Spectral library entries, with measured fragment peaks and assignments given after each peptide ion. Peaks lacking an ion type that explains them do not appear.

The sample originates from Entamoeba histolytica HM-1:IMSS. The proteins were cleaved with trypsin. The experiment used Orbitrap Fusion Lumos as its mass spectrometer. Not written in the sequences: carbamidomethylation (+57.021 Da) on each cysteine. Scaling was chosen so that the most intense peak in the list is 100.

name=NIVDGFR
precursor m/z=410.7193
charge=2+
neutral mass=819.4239
• 86.096 — 66 <imm L/I>
• 87.055 — 5 <a1>
• 88.039 — 15 <imm D>
• 112.087 — 3 <imm R-NH3>
• 120.081 — 21 <imm F>
• 158.092 — 7 <y1-NH3>
• 175.119 — 24 <y1>
• 187.108 — 2 <int VD-CO>
• 200.139 — 100 <a2>
• 215.102 — 2 <int VD>
• 228.134 — 14 <b2>
• 305.161 — 3 <y2-NH3>
• 362.183 — 3 <y3-NH3>
• 379.209 — 53 <y3>
• 477.209 — 3 <y4-NH3>
• 494.236 — 32 <y4>
• 575.293 — 2 <y5-H2O>
• 576.276 — 4 <y5-NH3>
• 593.304 — 78 <y5>
• 706.387 — 2 <y6>
Confidence: 99%

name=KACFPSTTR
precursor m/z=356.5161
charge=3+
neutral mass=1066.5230
• 120.081 — 100 <imm F>
• 133.043 — 6 <imm C(cam)>
• 158.093 — 8 <y1-NH3>
• 175.119 — 47 <y1>
• 183.113 — 8 <b2-NH3>
• 276.167 — 8 <y2>
• 281.153 — 8 <y5++>
• 343.142 — 15 <b3-NH3>
• 360.170 — 15 <b3>
• 377.214 — 30 <y3>
• 464.246 — 41 <y4>
• 479.243 — 13 <a4>
• 507.238 — 29 <b4>
• 543.289 — 21 <y5-H2O>
• 561.300 — 21 <y5>
Confidence: 99%

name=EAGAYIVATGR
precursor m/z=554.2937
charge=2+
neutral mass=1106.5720
• 136.076 — 85 <imm Y>
• 173.092 — 30 <a2>
• 175.119 — 36 <y1>
• 183.076 — 29 <b2-H2O>
• 201.087 — 11 <b2>
• 258.109 — 19 <b3>
• 292.129 — 11 <int GAY>
• 311.135 — 44 <b4-H2O>
• 329.145 — 11 <b4>
• 333.188 — 11 <y3>
• 404.225 — 47 <y4>
• 474.198 — 15 <b5-H2O>
• 503.294 — 100 <y5>
• 616.377 — 77 <y6>
• 779.440 — 65 <y7>
• 850.483 — 8 <y8>
• 907.498 — 45 <y9>
Confidence: 99%